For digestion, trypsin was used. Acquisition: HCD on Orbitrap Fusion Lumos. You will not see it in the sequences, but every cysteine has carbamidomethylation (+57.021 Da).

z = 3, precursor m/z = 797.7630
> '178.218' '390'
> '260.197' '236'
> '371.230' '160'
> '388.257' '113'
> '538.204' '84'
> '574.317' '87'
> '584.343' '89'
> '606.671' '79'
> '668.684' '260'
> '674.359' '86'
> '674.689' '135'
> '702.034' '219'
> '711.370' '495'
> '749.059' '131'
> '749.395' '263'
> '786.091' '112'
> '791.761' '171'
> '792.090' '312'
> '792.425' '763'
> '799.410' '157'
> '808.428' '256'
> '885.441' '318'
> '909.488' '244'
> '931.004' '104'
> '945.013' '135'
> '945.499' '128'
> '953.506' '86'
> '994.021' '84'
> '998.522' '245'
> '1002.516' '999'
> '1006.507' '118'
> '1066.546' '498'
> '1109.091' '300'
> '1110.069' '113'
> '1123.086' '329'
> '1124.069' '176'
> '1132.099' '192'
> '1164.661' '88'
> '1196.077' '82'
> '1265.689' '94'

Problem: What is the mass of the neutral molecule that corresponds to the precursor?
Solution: 2390.267 Da, from (m/z − 1.00728) × 3.

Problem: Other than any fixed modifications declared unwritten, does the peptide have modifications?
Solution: The answer is no.

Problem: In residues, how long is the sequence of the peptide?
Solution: The peptide has 21 residues.

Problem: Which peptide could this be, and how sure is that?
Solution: {"VLRENADSLQTSLRPHADQLK": "confident"}

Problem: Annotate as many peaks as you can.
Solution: {"1002.52": "b18^2", "792.43": "b14^2", "1066.55": "b19^2", "711.37": "y6", "1123.09": "b20^2", "885.44": "b8", "792.09": "p-NH3^3", "808.43": "y7", "998.52": "b9", "909.49": "b16^2", "260.20": "y2", "791.76": "p-H2O^3", "371.23": "y3-NH3", "945.01": "b17^2", "388.26": "y3", "1265.69": "y11", "1164.66": "y10", "574.32": "y5", "994.02": "b18-NH3^2"}

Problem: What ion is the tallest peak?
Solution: m/z 1002.516 is assigned as b18^2, that is, the first 18 residues (VLRENADSLQTSLRPHAD), charge 2+.

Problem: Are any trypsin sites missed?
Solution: 1, on the C-terminal side of R3.

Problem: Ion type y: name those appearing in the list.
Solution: y2, y3, y5, y6, y7, y10 and y11.